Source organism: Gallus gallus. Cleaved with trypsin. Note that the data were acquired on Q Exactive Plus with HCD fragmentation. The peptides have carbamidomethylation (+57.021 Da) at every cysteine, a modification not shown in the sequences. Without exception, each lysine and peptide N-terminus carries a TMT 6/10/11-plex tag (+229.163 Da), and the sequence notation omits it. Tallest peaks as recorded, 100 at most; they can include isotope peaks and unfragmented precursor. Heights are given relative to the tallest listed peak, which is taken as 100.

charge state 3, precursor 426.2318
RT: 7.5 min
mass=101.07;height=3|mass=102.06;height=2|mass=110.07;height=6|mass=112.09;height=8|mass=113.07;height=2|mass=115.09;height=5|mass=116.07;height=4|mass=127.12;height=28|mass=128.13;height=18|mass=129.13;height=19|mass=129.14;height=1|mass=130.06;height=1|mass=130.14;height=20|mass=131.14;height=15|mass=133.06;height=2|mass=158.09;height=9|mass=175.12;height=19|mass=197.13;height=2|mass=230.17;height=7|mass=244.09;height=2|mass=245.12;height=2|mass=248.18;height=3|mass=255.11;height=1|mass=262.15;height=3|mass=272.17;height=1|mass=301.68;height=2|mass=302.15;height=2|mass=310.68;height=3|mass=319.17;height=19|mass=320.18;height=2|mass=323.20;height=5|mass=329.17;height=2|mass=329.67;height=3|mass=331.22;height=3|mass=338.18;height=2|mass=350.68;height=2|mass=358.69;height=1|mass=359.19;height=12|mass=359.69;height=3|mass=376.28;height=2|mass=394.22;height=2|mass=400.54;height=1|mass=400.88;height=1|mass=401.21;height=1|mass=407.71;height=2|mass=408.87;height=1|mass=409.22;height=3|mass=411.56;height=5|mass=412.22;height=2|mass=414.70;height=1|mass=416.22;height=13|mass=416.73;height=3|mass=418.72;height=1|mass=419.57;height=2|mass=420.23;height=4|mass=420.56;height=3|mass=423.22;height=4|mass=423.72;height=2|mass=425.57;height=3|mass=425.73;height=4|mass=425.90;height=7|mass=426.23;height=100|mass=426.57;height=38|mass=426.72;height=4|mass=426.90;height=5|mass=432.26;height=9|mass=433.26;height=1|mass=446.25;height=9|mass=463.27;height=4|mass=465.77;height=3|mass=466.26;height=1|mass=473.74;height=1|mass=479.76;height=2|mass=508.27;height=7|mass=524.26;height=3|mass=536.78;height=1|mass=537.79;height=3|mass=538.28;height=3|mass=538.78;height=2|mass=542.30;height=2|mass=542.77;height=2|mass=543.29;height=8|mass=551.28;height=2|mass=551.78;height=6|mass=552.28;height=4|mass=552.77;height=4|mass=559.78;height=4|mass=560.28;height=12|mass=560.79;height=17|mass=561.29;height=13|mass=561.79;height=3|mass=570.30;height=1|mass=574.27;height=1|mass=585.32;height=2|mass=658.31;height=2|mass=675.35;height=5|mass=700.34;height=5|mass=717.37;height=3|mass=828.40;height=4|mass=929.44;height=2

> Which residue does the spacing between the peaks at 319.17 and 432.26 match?
A residue mass of 113.08, that of leucine or isoleucine (L/I), matches the observed gap of 113.09.

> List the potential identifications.
TDRDQLGSR [firm]

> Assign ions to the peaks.
y1 175.12
y2 262.15
y3 319.17
y4 432.26
y6 675.35
y6 2+ 338.18
y7 2+ 416.22
y8 2+ 473.74
b1 331.22
b2 446.25
b3 2+ 301.68
b4 717.37
b4 2+ 359.19
b5 2+ 423.22
b6 2+ 479.76
b7 2+ 508.27
b8 2+ 551.78
y1-NH3 158.09
y2-NH3 245.12
y3-NH3 302.15
y5-H2O 542.30
y5-NH3 543.29
y6-NH3 658.31
y6-H2O 2+ 329.17
y7-NH3 2+ 407.71
y8-NH3 929.44
b3-NH3 585.32
b4-NH3 700.34
b4-NH3 2+ 350.68
b5-NH3 828.40
b5-NH3 2+ 414.70
prec-H2O 3+ 420.23
prec 3+ 426.23
internal DQ 244.09
immonium Q 101.07
immonium R-NH3 112.09
cleaved tag 230.17
tag reporter 127.12
tag reporter 128.13
tag reporter 129.13
tag reporter 129.14
tag reporter 130.14
tag reporter 131.14
y3 iso1 320.18
b4 2+ iso1 359.69
y7 2+ iso1 416.73
prec-H2O 3+ iso1 420.56
b5 2+ iso1 423.72
prec 3+ iso1 426.57
prec 3+ iso2 426.90
y4 iso1 433.26
b8 2+ iso1 552.28

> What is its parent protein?
Calcium voltage-gated channel auxiliary subunit alpha2delta 2 (CACNA2D2, A0A8V1AHM4), residues 840 to 848.

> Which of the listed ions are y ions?
y1, y2, y3, y4, y6, y7 and y8.

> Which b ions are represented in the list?
b1, b2, b3, b4, b5, b6, b7 and b8.